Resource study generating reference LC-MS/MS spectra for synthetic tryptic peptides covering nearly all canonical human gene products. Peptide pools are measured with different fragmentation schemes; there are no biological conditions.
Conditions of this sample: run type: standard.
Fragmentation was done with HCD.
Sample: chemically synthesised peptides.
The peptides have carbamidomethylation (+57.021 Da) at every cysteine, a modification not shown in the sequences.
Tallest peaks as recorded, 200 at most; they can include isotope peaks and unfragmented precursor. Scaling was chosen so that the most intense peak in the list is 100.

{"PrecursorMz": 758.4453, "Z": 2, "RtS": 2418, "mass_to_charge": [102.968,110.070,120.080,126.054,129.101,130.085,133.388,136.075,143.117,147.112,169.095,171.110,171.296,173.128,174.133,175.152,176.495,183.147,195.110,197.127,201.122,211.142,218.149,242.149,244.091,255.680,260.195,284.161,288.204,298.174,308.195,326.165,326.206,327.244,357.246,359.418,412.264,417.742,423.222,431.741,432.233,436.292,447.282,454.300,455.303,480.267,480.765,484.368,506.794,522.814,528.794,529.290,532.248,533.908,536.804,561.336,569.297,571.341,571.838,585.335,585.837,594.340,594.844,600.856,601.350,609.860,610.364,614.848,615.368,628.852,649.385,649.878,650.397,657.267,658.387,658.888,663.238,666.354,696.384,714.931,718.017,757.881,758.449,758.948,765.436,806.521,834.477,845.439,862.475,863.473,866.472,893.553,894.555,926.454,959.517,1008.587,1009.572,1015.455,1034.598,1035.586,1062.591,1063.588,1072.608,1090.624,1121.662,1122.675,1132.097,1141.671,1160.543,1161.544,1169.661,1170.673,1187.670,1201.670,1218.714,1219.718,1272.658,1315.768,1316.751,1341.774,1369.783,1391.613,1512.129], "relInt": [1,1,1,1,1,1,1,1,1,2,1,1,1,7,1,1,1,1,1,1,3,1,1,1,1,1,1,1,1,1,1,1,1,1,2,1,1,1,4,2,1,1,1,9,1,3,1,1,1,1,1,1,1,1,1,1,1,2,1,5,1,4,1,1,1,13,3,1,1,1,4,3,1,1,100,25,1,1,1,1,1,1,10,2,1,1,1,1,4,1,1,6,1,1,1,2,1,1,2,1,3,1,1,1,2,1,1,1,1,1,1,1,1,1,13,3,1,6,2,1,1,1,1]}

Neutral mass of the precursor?
Result 1514.876 Da; calc: (m/z − 1.00728) × 2.

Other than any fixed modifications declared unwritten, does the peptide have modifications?
Negative.

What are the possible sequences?
1. SLPPLDSRPVPPLK (99%)

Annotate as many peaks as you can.
129.101 [y_1-H2O+] | 130.085 [y_1-NH3+] | 147.112 [y_1+] | 173.128 [a_2+] | 174.133 [a_2+ isotope] | 183.147 [internal-LP-CO] | 195.110 [internal-PP] | 197.127 [internal-PV] | 201.122 [b_2+] | 211.142 [internal-LP] | 260.195 [y_2+] | 298.174 [b_3+] | 308.195 [internal-LPP] | 357.246 [y_3+] | 423.222 [internal-PPLD] | 436.292 [y_4-H2O+] | 447.282 [y_8++] | 454.300 [y_4+] | 455.303 [y_4+ isotope] | 561.336 [y_10++] | 600.856 [y_11-H2O++] | 601.350 [y_11-NH3++] | 609.860 [y_11++] | 610.364 [y_11++ isotope] | 628.852 [b_12++] | 649.385 [y_12-H2O++] | 649.878 [y_12-NH3++] | 658.387 [y_12++] | 658.888 [y_12++ isotope] | 666.354 [internal-PPLDSR] | 714.931 [y_13++] | 758.449 [parent++] | 758.948 [parent++ isotope] | 806.521 [y_7+] | 866.472 [b_8+] | 893.553 [y_8+] | 894.555 [y_8+ isotope] | 1008.587 [y_9+] | 1034.598 [a_10+] | 1062.591 [b_10+] | 1063.588 [b_10+ isotope] | 1121.662 [y_10+] | 1122.675 [y_10+ isotope] | 1218.714 [y_11+] | 1219.718 [y_11+ isotope] | 1315.768 [y_12+] | 1341.774 [a_13+] | 1369.783 [b_13+]

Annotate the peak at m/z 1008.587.
Ion: y_9+. m/z: 1008.587. Corresponds to the last 9 residues (DSRPVPPLK), charge 1+.